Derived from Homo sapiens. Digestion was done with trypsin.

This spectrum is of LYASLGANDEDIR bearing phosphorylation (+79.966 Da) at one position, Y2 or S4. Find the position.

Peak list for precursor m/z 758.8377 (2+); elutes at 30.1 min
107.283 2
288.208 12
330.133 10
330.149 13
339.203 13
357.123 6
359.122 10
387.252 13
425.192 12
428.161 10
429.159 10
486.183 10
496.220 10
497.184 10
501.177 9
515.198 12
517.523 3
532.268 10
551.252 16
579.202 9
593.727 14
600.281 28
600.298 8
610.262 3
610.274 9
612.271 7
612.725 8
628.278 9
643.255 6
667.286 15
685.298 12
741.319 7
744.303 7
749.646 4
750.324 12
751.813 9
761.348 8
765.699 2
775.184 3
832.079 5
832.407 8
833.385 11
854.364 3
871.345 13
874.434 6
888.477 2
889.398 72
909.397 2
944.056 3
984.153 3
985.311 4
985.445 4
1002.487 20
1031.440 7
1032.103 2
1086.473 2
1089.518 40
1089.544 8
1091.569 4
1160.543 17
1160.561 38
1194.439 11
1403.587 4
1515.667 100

The site is Y2, that is, LY(ph)ASLGANDEDIR. When tested against b3 at 428.161, y10 at 1089.518 and y11 at 1160.561, the placement at Y2 holds and the placement at S4 does not.

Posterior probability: 99%
Fragment ions:
- 288.208: y2
- 532.268: y4
- 761.348: y6
- 889.398: y8
- 1002.487: y9
- 1089.518: y10
- 1160.561: y11
- 1403.587: y12
- 357.123: b2
- 428.161: b3
- 515.198: b4
- 628.278: b5
- 685.298: b6
- 985.445: y9-NH3
- 497.184: b4-H2O
- 610.262: b5-H2O
- 667.286: b6-H2O
- 600.281: a5
- 750.324: precursor-NH3 2+
- 359.122: internal NDE